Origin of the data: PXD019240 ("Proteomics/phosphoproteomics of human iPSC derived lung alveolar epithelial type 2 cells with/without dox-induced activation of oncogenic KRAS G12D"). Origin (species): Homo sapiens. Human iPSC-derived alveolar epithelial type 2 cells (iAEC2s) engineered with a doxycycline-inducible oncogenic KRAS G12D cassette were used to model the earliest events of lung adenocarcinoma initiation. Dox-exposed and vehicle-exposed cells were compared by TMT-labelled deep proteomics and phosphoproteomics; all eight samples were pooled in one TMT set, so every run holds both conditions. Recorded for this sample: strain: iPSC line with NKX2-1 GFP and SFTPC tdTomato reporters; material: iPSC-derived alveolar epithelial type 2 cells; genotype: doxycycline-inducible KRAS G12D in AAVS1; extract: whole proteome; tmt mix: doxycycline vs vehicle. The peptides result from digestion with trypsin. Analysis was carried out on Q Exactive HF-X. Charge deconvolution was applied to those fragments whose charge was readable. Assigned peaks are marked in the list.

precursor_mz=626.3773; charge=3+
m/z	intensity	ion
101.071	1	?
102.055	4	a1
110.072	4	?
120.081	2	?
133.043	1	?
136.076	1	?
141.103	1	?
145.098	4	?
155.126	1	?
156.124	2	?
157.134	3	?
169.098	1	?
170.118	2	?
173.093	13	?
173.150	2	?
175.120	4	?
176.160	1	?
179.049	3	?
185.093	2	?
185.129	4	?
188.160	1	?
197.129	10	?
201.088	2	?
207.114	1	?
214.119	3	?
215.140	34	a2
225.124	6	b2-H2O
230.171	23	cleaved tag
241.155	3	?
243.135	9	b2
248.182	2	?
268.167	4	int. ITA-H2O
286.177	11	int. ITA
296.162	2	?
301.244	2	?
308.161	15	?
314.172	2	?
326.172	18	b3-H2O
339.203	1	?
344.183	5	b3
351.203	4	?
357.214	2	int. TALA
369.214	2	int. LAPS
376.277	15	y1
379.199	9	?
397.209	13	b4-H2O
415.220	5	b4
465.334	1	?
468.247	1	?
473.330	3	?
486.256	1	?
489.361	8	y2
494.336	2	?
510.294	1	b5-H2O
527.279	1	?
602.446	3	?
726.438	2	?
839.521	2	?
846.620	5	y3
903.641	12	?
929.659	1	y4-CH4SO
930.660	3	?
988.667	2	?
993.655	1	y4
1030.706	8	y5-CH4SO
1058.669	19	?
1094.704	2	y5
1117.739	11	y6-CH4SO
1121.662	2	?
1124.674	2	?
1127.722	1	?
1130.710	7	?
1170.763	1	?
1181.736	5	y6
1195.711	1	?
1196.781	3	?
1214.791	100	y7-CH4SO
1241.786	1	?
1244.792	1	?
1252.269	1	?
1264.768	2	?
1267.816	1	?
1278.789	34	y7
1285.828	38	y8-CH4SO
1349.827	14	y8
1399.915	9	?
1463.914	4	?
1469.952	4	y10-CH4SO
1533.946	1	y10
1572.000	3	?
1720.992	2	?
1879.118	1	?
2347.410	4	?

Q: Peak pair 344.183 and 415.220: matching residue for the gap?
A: That is a gap of 71.037, so it matches alanine (A) (residue mass 71.037).

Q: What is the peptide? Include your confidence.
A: EITALAPSTM(ox)K(tmt)IK(tmt) - 99%